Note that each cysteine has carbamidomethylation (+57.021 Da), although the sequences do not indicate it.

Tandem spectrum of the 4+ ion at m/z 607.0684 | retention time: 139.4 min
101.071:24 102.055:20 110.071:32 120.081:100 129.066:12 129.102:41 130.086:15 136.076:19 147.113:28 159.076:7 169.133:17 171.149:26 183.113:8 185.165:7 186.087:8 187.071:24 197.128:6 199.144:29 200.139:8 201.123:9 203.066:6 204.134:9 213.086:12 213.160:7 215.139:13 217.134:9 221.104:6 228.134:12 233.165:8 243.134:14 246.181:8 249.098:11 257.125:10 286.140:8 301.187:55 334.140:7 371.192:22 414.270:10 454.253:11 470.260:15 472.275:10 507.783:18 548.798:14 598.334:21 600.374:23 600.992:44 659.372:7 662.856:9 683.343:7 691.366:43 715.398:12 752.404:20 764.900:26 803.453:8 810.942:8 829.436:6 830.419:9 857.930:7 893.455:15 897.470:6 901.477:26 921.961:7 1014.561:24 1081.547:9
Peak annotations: [(147.113, "y1 +K"), (204.134, "y2 +G"), (301.187, "y3 +P"), (414.270, "y4 +L"), (548.798, "y10 2+"), (598.334, "y11 2+ +V"), (662.856, "y12 2+ +E"), (691.366, "y13 2+ +G"), (764.900, "y14 2+ +F"), (857.930, "y16 2+ +GE"), (893.455, "y17 2+ +A"), (921.961, "y18 2+ +G"), (243.134, "b2 +IE"), (371.192, "b3 +Q"), (470.260, "b4 +V"), (897.470, "b9"), (129.102, "y1-H2O"), (130.086, "y1-NH3"), (215.139, "a2"), (129.066, "int GA"), (159.076, "int GE-CO"), (185.165, "int VI-CO"), (186.087, "int GAG"), (187.071, "int GE"), (200.139, "int QV-CO"), (213.160, "int VI"), (228.134, "int QV"), (286.140, "int GEV"), (334.140, "int GEF"), (101.071, "imm. Q"), (102.055, "imm. E"), (110.071, "imm. H"), (120.081, "imm. F")]
Suggested sequence: IEQVIGAGEFGEVCSGHLKLPGK - almost certain, 99%
Precursor mass error: -1.1 ppm; Share of listed intensity explained: 60%; Cleavages seen: 15 of 22; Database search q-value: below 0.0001; Source protein: Ephrin type-B receptor 2 (EPHB2, P29323); Location: 623-645; Neutral mass: 2424.244 Da; Residues whose order the peaks leave open: I1-E2, G8-E9, C14-K19

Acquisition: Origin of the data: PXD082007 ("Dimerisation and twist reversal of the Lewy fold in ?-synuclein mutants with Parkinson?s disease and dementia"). Sample species: Homo sapiens. Peptides were produced with trypsin as the protease. MS/MS fragmentation: HCD.